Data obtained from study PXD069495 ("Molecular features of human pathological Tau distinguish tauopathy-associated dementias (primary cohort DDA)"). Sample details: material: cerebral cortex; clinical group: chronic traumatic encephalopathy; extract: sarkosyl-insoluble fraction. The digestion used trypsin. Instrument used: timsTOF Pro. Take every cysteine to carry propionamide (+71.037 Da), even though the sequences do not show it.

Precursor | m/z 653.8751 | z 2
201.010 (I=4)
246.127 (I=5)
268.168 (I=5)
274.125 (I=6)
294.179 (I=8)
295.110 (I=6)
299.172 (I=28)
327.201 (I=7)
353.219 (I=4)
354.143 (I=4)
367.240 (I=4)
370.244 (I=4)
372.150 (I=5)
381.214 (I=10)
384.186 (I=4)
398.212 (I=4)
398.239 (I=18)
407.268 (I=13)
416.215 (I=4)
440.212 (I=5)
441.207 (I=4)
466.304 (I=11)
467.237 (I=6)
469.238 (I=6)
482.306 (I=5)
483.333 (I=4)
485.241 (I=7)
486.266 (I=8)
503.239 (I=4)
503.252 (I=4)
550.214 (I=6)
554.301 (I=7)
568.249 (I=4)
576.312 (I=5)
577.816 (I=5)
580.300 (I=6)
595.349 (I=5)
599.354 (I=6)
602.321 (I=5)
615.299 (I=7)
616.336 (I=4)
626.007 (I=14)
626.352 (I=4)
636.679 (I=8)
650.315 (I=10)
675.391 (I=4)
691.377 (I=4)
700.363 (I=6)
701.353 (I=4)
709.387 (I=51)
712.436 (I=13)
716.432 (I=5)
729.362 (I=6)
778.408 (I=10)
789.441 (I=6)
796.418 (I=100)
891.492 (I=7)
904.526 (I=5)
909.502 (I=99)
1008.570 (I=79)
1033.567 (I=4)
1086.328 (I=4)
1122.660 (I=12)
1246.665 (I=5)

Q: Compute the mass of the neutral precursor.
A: A neutral mass of 1305.736 Da follows from (m/z − 1.00728) × 2.

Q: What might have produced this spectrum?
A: ANIVLSGGSTLFK
How sure: confident
Could also be: none found

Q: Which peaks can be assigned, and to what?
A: 294.18: y2; 299.17: b3; 327.20: int NIV; 370.24: a4; 381.21: b4-17; 398.24: b4; 407.27: y3; 595.35: y5; 691.38: y7-18; 709.39: y7; 778.41: y8-18; 796.42: y8; 891.49: y9-18; 909.50: y9; 1008.57: y10

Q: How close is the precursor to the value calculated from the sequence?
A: Theory gives m/z 653.8719; the error is then +4.9 ppm.

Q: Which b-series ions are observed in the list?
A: b3 and b4.

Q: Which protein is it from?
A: Beta-centractin (ACTR1B, P42025), residues 296 to 308.

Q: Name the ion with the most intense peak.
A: m/z: 796.418 | Ion: y8 | Description: the last 8 residues (SGGSTLFK), charge 1+